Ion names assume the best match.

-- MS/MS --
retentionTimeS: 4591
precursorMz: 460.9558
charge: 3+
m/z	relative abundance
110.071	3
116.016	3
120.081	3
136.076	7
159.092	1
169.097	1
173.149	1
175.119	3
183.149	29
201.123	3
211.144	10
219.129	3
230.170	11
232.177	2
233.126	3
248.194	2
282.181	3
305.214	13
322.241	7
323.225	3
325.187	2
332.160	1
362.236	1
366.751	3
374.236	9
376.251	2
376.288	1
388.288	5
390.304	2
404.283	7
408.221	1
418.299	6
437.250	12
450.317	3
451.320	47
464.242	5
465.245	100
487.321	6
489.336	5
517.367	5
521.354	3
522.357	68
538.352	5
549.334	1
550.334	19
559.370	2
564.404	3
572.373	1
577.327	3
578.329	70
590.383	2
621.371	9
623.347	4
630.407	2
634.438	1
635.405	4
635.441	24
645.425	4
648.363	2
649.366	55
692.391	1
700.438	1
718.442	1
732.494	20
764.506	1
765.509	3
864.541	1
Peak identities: 282.181 (int API) | 305.214 (whole tag) | 366.751 (y4^2) | 390.304 (a1) | 418.299 (b1) | 451.320 (y1) | 489.336 (b2) | 564.404 (y2) | 621.371 (a3) | 649.366 (b3) | 732.494 (y4)
Likeliest peptide: (tmtpro)-LAC(cam)APIK(tmtpro)
Probability correct: 75%
Runners-up: (tmtpro)-LAC(cam)PAIK(tmtpro), probability 20%
Two adjacent residues could be the other way round.
Measured neutral mass: 1379.846 Da

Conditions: The sample was sourced from Mus musculus. Protease used: trypsin. Acquisition was done on Orbitrap Fusion Lumos.